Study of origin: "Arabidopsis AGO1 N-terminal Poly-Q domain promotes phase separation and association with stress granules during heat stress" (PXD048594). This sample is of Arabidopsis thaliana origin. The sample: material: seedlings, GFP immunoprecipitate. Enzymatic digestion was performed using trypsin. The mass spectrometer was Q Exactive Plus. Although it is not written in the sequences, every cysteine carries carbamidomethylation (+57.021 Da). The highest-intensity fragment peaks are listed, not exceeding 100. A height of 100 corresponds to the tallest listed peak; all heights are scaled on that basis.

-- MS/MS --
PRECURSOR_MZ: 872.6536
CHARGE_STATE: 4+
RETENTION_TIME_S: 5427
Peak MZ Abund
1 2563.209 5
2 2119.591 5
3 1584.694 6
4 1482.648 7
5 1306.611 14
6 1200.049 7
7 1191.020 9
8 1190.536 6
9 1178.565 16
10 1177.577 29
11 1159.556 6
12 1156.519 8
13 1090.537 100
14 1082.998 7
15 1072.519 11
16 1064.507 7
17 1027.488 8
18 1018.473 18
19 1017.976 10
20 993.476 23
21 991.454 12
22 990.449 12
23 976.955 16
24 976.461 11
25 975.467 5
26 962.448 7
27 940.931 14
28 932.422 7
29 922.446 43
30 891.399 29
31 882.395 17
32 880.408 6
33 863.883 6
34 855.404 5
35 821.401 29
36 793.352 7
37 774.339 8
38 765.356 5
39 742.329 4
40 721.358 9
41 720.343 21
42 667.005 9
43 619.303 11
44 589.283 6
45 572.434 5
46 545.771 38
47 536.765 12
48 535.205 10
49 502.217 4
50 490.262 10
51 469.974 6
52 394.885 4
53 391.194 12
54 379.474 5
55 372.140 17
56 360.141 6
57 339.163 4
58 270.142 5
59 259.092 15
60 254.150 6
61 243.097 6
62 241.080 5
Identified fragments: 241.080 int. EE-H2O | 243.097 b2 | 259.092 int. EE | 270.142 int. PAT | 360.141 int. TEE | 372.140 b3 | 391.194 y3 | 490.262 y4 | 535.205 b4 | 536.765 y10-H2O 2+ | 545.771 y10 2+ | 589.283 y11 2+ | 619.303 y5 | 720.343 y6 | 821.401 y7 | 882.395 b15-H2O 2+ | 922.446 y8 | 932.422 b16-NH3 2+ | 940.931 b16 2+ | 975.467 y9-H2O | 976.461 b17 2+ | 976.955 b17 2+ 13C | 990.449 b8 | 991.454 b8 13C | 993.476 y9 | 1017.976 b18-H2O 2+ | 1018.473 b18-NH3 2+ | 1072.519 y10-H2O | 1082.998 b19-NH3 2+ | 1090.537 y10 | 1159.556 y11-H2O | 1177.577 y11 | 1190.536 b21-H2O 2+ | 1191.020 b21-NH3 2+ | 1306.611 y12 | 1482.648 b12
Call: (+42.01)-AEEYKNNVPEHETPTVATEESPATTTEVTDR
Confidence: confident
Chemical formula: C146H227N39O60; Monoisotopic mass: 3486.5910 Da; Precursor mass error: -1.6 ppm; Bonds covered: 17 of 30; Precursor neutral mass: 3486.585 Da; Residues whose order the peaks leave open: A1-E2, K5-V8, P9-E12, T13-V16, T18-E19, T29-R31